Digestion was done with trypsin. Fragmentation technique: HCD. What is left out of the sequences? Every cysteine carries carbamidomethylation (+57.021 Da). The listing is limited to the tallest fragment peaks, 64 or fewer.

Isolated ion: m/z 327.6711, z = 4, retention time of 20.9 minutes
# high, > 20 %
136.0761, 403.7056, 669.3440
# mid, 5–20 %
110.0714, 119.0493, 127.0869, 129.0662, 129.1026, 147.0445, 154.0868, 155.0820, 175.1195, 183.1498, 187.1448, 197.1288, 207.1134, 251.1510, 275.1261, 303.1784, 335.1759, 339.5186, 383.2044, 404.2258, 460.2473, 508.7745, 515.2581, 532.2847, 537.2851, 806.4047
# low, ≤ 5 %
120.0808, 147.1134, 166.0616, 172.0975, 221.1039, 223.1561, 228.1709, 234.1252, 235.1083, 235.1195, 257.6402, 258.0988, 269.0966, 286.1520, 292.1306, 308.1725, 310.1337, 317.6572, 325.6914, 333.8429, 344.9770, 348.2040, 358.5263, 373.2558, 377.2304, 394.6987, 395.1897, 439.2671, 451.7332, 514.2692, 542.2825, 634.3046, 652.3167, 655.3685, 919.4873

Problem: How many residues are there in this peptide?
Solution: It contains 11 residues.

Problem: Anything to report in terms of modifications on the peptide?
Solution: No, none to report.

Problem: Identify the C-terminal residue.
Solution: Arginine, i.e. R.

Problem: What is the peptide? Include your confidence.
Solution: YAGPLHHQTQR
Estimated confidence: very high

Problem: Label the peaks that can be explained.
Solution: 110.07 = immonium H; 127.09 = internal GP-CO; 129.07 = internal AG; 136.08 = immonium Y; 155.08 = internal GP; 175.12 = y1; 207.11 = a2; 223.16 = internal LH-CO; 235.11 = b2; 251.15 = internal LH; 257.64 = y4-H2O++; 275.13 = internal HH; 286.15 = y2-NH3; 292.13 = b3; 303.18 = y2; 335.18 = y5++; 339.52 = y8+++; 348.20 = internal PLH; 358.53 = y9+++; 394.70 = y6-H2O++; 395.19 = y6-NH3++; 403.71 = y6++; 404.23 = y3; 451.73 = y7-NH3++; 460.25 = y7++; 508.77 = y8++; 514.27 = y4-H2O; 515.26 = y4-NH3; 532.28 = y4; 537.29 = y9++; 652.32 = y5-NH3; 669.34 = y5; 806.40 = y6; 919.49 = y7

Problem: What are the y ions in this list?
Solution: y1, y2, y3, y4, y5, y6, y7, y8 and y9.

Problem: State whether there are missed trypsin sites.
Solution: Zero missed sites.